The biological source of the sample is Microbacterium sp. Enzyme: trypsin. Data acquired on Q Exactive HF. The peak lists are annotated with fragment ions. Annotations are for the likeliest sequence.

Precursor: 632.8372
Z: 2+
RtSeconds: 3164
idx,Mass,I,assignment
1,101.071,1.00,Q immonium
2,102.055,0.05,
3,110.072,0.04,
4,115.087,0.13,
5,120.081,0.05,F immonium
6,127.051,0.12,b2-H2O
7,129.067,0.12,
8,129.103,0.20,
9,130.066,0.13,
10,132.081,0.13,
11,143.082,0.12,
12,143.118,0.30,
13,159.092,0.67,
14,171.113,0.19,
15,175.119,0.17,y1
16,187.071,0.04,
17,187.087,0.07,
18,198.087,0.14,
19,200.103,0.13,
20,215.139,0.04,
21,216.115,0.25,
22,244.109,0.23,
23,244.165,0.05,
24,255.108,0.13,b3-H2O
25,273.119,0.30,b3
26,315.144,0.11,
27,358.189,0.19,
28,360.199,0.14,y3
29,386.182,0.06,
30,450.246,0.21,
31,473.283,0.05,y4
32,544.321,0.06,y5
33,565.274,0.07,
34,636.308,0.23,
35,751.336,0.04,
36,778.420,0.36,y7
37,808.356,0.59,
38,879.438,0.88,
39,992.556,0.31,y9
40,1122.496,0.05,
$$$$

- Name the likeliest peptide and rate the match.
  GSQITFSALGQR
Match probability: 99%
Likely interfering peptide: AAGWAGDADAFGR/2 at m/z 632.79, with b2 143.08, b3 200.10, b4 386.18, y4 450.25, y5 565.27, y6 636.31, y7 751.34, y8 808.36, y11 1122.50